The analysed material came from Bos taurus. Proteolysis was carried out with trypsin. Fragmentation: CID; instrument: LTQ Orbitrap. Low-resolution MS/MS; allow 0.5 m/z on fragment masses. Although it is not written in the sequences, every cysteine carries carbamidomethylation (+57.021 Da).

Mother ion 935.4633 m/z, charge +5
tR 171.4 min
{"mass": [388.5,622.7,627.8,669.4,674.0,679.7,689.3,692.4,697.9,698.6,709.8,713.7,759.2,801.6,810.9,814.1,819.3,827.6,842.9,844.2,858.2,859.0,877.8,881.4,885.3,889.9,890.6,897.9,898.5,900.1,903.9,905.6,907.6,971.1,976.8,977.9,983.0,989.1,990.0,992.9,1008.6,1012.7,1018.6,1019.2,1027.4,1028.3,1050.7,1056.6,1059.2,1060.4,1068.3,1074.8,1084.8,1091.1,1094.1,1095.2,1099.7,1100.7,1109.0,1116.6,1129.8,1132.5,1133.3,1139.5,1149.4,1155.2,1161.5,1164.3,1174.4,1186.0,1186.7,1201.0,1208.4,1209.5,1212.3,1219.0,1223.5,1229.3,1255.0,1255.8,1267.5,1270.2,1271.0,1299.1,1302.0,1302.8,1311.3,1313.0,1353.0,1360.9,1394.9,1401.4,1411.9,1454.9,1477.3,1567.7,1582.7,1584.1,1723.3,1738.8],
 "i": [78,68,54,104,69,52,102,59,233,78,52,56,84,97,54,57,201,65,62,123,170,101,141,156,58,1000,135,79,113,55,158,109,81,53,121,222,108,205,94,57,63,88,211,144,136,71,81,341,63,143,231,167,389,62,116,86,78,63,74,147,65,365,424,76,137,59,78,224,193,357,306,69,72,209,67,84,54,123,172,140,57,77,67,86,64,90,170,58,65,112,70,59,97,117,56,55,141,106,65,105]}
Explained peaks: {"y10": 1209.5, "y11 2+": 669.4, "y12 2+": 697.9, "y14 2+": 819.3, "b19 2+": 1219.0, "b20 2+": 1255.0, "b21 2+": 1311.3, "b22 2+": 1360.9, "b22 3+": 907.6, "b24 2+": 1454.9, "b26 2+": 1584.1, "b26 3+": 1056.6, "b27 3+": 1094.1}
Interpretation: LVQYLRECEDVMDWINDKEAIVTSEELGQDLEHVEVLQK
Confidence in the match: 90%
Mods: only the fixed ones; Chemical formula: C203H322N52O70S2; Monoisotopic mass: 4672.2677 Da; Mass error: +2.7 ppm; Matched intensity: 16%; Bonds covered: 10 of 38; Protein: Spectrin alpha chain, non-erythrocytic 1 (SPTAN1, A0A3Q1N827); Location: 151-189; Organism: Bos taurus; Residues the ladder does not order: L1-E19, T23-S24, D30-K39